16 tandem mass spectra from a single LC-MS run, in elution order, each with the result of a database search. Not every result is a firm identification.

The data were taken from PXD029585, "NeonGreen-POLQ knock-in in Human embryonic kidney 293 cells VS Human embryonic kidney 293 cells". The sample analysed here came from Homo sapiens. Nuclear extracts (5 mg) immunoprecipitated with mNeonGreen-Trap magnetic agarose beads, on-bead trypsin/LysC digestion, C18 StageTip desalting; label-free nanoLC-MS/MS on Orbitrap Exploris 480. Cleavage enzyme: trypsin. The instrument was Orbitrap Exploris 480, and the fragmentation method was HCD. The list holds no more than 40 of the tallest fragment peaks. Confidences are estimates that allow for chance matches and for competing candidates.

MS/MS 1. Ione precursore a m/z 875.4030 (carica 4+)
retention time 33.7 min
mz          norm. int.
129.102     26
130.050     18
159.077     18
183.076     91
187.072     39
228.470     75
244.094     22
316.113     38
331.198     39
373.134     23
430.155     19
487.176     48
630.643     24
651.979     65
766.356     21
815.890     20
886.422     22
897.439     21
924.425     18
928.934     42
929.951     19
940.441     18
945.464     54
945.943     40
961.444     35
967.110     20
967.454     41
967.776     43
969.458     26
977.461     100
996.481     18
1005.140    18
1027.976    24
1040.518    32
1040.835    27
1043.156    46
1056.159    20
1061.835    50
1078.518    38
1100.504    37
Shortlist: {"[+42.0106]-SADGGGIQDTQDKETPPEVPDRGHPHQEM[+15.9949]PSK": "high, 90%"}
Precursor error: +2.2 ppm
Annotation: 129.102 y1-H2O | 130.050 b1 | 159.077 int AD-CO | 183.076 b2-H2O | 187.072 int AD | 244.094 int QD | 316.113 b3 | 331.198 y3 | 373.134 b4 | 430.155 b5 | 487.176 b6 | 651.979 y17+++ | 766.356 y13++ | 815.890 y14++ | 924.425 y24+++ | 928.934 y16++ | 945.464 y17-CH4SO++ | 967.110 y25+++ | 977.461 y17++ | 1027.976 y18++ | 1061.835 y29+++

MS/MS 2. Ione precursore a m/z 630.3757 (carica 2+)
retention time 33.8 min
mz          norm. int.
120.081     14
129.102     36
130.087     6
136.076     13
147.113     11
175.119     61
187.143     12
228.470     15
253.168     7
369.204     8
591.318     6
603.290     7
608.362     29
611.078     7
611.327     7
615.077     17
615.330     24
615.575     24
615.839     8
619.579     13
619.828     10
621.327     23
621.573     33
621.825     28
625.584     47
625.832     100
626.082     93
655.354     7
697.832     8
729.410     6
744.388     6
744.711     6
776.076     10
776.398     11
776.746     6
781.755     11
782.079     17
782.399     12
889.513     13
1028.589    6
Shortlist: {"TLRSTVALTAAR": "low, 60%"}
Annotation: 175.119 y1 | 187.143 a2 | 889.513 y9 | 1028.589 y10-NH3

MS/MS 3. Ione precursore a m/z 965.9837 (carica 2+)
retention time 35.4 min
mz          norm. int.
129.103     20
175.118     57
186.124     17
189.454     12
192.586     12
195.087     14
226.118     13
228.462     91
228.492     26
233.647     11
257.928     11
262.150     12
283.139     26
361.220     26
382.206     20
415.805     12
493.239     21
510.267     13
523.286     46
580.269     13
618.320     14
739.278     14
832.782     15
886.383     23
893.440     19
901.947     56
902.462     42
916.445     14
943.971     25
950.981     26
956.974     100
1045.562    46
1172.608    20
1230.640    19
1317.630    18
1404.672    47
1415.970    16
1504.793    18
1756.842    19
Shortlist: {"GAPANVSSSDLTGRQEVSR": "high, 90%"}
Precursor error: +1.3 ppm
Annotation: 175.118 y1 | 226.118 b3 | 262.150 y2 | 283.139 int PAN | 361.220 y3 | 382.206 int PANV | 493.239 b6-NH3 | 510.267 b6 | 523.286 y9++ | 580.269 b7-NH3 | 618.320 y5 | 886.383 b10 | 893.440 y17-NH3++ | 901.947 y17++ | 956.974 parent-H2O++ | 1045.562 y9 | 1317.630 y12-NH3 | 1404.672 y13-NH3 | 1756.842 b18

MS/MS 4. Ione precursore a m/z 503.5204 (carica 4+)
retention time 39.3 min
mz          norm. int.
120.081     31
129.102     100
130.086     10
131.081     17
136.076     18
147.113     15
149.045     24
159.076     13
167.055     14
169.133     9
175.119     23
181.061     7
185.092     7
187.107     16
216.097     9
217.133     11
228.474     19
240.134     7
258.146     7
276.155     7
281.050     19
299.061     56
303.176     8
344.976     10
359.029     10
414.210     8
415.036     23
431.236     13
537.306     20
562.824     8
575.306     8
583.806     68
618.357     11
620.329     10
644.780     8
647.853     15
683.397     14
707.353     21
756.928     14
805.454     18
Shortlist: {"ASQDPFLQHVNKELKEK": "high, 90%"}
Precursor error: -0.5 ppm
Annotation: 120.081 imm(F) | 129.102 y1-H2O | 130.086 y1-NH3 | 131.081 a2 | 147.113 y1 | 159.076 b2 | 258.146 y2-H2O | 276.155 y2 | 537.306 y13+++ | 562.824 y9++ | 683.397 y11++ | 756.928 y12++ | 805.454 y13++

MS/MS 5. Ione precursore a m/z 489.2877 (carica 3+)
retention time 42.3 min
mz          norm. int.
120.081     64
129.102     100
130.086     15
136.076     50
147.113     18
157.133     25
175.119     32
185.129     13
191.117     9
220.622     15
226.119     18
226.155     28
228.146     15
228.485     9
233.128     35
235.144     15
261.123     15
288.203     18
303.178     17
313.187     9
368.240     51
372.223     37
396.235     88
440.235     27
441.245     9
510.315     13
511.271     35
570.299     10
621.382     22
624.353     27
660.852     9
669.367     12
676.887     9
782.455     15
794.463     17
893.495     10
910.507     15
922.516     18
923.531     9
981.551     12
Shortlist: {"LAQLVGRLQDPQK": "high, 90%"}
Precursor error: +0.0 ppm
Annotation: 129.102 y1-H2O | 130.086 y1-NH3 | 147.113 y1 | 157.133 a2 | 185.129 b2 | 313.187 b3 | 372.223 y3 | 676.887 y12++

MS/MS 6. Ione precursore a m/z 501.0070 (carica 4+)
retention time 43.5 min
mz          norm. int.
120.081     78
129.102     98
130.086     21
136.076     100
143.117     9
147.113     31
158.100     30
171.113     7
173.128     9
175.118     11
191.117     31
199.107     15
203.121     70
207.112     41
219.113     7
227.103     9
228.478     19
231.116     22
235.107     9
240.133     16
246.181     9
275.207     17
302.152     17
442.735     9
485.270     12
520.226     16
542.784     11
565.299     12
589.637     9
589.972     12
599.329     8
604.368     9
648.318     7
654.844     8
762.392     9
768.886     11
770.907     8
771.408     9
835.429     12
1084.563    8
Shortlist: {"YAPEEGNRYDGIYKVVK": "high, 90%"}
Precursor error: -0.7 ppm
Annotation: 129.102 y1-H2O | 130.086 y1-NH3 | 136.076 imm(Y) | 147.113 y1 | 173.128 y3++ | 207.112 a2 | 235.107 b2 | 246.181 y2 | 589.637 y15+++ | 589.972 y15+++ M+1 | 762.392 y13-NH3++ | 770.907 y13++ | 771.408 y13++ M+1 | 835.429 y14++

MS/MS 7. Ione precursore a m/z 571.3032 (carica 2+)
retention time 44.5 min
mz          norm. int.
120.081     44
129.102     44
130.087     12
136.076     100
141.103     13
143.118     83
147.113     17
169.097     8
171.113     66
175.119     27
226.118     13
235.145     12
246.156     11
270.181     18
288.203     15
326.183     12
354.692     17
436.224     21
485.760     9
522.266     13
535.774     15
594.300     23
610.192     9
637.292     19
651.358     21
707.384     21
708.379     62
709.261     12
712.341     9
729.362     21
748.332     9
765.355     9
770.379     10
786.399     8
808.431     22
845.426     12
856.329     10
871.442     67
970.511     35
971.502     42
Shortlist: {"AVYTLYQQR": "very high, 99%"}
Precursor error: -0.8 ppm
Annotation: 136.076 imm(Y) | 143.118 a2 | 171.113 b2 | 175.119 y1 | 594.300 y4 | 707.384 y5 | 808.431 y6 | 971.502 y7
Probably mixed in: KSLAEEQYQDFEAR [z=3] - 246.156 y2 | 522.266 y4 | 637.292 y5 | 765.355 y6 | 786.399 b7

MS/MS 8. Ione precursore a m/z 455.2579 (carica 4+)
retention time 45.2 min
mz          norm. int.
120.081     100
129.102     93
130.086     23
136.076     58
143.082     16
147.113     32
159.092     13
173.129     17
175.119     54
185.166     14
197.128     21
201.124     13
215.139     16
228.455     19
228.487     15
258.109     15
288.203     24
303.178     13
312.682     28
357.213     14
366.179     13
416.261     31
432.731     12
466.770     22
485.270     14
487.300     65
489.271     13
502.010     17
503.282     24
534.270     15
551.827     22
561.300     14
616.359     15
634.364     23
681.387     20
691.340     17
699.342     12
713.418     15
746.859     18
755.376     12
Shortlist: {"IDHLKEQLQPLEQVK": "very high, 99%"}
Precursor error: -1.2 ppm
Annotation: 129.102 y1-H2O | 130.086 y1-NH3 | 147.113 y1 | 201.124 a2 | 357.213 y6++ | 366.179 b3 | 432.731 b7++ | 485.270 y4-H2O | 489.271 b8++ | 503.282 y4 | 616.359 y5 | 713.418 y6

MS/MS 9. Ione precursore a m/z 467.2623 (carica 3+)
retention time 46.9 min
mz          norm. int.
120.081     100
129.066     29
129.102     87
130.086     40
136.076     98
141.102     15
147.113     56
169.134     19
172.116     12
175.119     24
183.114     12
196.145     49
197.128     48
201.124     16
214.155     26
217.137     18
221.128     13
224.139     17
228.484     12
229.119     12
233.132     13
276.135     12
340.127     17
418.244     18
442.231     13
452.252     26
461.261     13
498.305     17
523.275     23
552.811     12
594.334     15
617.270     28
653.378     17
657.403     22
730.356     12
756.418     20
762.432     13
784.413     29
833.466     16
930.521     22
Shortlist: {"QILDPAARVTGMK": "high, 90%"}
Precursor error: -0.2 ppm
Annotation: 129.102 y1-H2O | 130.086 y1-NH3 | 147.113 y1 | 214.155 a2 | 224.139 b2-H2O | 452.252 b4-H2O | 461.261 parent-H2O+++ | 523.275 y10++ | 552.811 b11-H2O++ | 762.432 y7 | 833.466 y8 | 930.521 y9

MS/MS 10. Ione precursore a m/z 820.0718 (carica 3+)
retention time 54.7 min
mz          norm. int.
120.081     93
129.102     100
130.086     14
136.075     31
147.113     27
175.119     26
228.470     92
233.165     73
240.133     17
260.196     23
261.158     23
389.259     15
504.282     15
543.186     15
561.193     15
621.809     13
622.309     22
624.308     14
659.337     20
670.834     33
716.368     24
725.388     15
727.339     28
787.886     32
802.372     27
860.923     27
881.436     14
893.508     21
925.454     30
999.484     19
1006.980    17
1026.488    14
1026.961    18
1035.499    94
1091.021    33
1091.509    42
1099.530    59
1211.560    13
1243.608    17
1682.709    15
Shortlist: {"LFQGYETEEREETELSEKIK": "high, 90%"}
Precursor error: +1.0 ppm
Annotation: 120.081 imm(F) | 129.102 y1-H2O | 130.086 y1-NH3 | 136.075 imm(Y) | 147.113 y1 | 233.165 a2 | 260.196 y2 | 261.158 b2 | 860.923 y14++ | 925.454 y15++ | 1006.980 y16++ | 1026.488 y17-H2O++ | 1026.961 b17-H2O++ | 1035.499 y17++ | 1091.021 b18-H2O++ | 1091.509 b18-NH3++ | 1099.530 y18++

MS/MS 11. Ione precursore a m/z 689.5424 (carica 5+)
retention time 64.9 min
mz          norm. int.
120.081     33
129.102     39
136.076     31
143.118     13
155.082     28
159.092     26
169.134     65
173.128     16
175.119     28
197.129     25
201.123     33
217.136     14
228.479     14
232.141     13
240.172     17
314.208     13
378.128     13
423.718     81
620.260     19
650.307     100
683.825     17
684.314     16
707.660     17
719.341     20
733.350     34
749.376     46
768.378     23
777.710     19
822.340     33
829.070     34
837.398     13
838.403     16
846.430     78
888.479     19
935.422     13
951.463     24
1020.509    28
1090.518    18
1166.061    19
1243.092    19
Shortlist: {"GM[+15.9949]ACVGRTKECTIVPSNHYGPIPGIPVGTMWR": "high, 90%"}
Precursor error: -0.4 ppm
Annotation: 136.076 imm(Y) | 155.082 int GP | 159.092 imm(W) | 169.134 int VP-CO | 175.119 y1 | 197.129 int VP | 314.208 int TIV | 423.718 y7++ | 650.307 y5 | 683.825 b13++ | 707.660 b20+++ | 733.350 b14++ | 749.376 y6 | 777.710 b22+++ | 829.070 b24+++ | 846.430 y7 | 1090.518 b31+++ | 1166.061 b22++ | 1243.092 b24++

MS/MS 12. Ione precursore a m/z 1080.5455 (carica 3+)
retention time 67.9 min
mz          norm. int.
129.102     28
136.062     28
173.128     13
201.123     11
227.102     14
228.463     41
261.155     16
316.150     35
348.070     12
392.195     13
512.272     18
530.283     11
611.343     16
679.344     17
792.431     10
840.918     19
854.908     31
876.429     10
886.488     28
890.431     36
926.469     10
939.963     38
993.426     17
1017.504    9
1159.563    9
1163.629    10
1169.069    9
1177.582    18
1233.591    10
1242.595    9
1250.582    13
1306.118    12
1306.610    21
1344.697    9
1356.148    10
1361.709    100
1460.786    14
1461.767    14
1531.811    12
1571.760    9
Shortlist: {"SLDLTVKEPSNESNGHAVPANSSLLSSLMNK": "high, 90%"}
Precursor error: +0.2 ppm
Annotation: 129.102 y1-H2O | 173.128 a2 | 201.123 b2 | 227.102 int EP | 261.155 y2 | 316.150 b3 | 392.195 y3 | 512.272 b5-H2O | 530.283 b5 | 611.343 b6-H2O | 679.344 y6 | 792.431 y7 | 854.908 b16++ | 886.488 b8 | 890.431 b17++ | 939.963 b18++ | 1159.563 b23-NH3++ | 1169.069 y23-NH3++ | 1177.582 y23++ | 1233.591 y24-NH3++ | 1344.697 y13-NH3 | 1361.709 y13 | 1460.786 y14 | 1531.811 y15 | 1571.760 b15

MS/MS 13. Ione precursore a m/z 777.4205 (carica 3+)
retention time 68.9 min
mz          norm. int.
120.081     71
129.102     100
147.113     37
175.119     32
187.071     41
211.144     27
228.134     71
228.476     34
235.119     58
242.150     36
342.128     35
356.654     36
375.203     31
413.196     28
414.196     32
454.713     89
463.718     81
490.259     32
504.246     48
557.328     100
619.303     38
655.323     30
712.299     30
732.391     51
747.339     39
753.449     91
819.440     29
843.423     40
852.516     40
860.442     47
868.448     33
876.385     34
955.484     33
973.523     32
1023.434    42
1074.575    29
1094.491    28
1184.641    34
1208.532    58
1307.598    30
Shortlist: {"HPLTQELKECEGIVPVPLAEK": "high, 90%"}
Precursor error: +1.9 ppm
Annotation: 129.102 y1-H2O | 147.113 y1 | 235.119 b2 | 557.328 y5 | 753.449 y7 | 819.440 b7 | 852.516 y8
Probably mixed in: DALNLAQM[+15.9949]QEQTLQLEQQSK [z=3] - 187.071 b2 | 414.196 b4 | 490.259 y4 | 619.303 y5 | 732.391 y6 | 860.442 y7 | 973.523 y8 | 1074.575 y9

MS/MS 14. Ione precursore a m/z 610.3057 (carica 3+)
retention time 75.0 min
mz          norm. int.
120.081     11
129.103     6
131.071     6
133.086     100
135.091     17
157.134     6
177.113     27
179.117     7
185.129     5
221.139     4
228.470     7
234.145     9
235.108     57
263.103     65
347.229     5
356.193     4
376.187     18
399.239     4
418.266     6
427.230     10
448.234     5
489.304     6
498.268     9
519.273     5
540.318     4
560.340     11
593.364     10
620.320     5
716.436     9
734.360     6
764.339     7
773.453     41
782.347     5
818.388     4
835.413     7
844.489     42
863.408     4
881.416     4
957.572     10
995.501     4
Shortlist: {"HIEWESVLTNTAGCLR": "high, 90%"}
Precursor error: +0.8 ppm
Annotation: 448.234 y4 | 519.273 y5 | 620.320 y6 | 734.360 y7 | 764.339 b6-H2O | 782.347 b6 | 818.388 y8-NH3 | 835.413 y8 | 863.408 b7-H2O | 881.416 b7
Probably mixed in: DFLAGGVAAAISK [z=2] - 234.145 y2 | 263.103 b2 | 347.229 y3 | 376.187 b3 | 418.266 y4 | 489.304 y5 | 560.340 y6 | 716.436 y8 | 773.453 y9 | 844.489 y10 | 957.572 y11

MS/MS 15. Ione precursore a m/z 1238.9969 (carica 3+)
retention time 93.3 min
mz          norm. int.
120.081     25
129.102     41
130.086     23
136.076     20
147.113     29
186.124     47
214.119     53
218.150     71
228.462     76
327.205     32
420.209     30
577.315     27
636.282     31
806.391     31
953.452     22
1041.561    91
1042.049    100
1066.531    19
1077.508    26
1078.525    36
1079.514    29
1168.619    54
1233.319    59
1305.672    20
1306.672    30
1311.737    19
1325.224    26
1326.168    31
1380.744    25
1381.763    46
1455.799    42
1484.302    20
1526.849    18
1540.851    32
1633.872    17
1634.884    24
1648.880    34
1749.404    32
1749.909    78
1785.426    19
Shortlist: {"NVIISSAAERPLEIRGPYDVANLGLLFGLSESDAK": "high, 90%"}
Precursor error: +1.6 ppm
Annotation: 120.081 imm(F) | 129.102 y1-H2O | 130.086 y1-NH3 | 136.076 imm(Y) | 147.113 y1 | 186.124 a2 | 214.119 b2 | 218.150 y2 | 327.205 b3 | 420.209 y4 | 636.282 y6 | 806.391 y8 | 953.452 y9 | 1041.561 b10 | 1066.531 y10 | 1233.319 parent-NH3+++ | 1325.224 b25++ | 1380.744 b13 | 1381.763 b26++ | 1633.872 y16 | 1634.884 y16 M+1 | 1749.404 b33++ | 1749.909 b33++ M+1

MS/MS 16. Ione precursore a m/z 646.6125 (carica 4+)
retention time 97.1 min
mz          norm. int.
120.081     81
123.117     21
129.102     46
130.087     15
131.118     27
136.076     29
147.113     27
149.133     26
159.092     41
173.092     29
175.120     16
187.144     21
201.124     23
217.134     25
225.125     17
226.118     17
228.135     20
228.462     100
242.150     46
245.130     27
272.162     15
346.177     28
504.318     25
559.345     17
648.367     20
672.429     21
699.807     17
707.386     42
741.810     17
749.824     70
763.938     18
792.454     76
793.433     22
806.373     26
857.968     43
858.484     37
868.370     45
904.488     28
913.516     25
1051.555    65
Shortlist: {"VQVLTAGSLMGLGDIISQQLVERR": "high, 90%"}
Precursor error: -0.2 ppm
Annotation: 175.120 y1 | 228.135 b2 | 763.938 y13++ | 792.454 y14++ | 857.968 y15++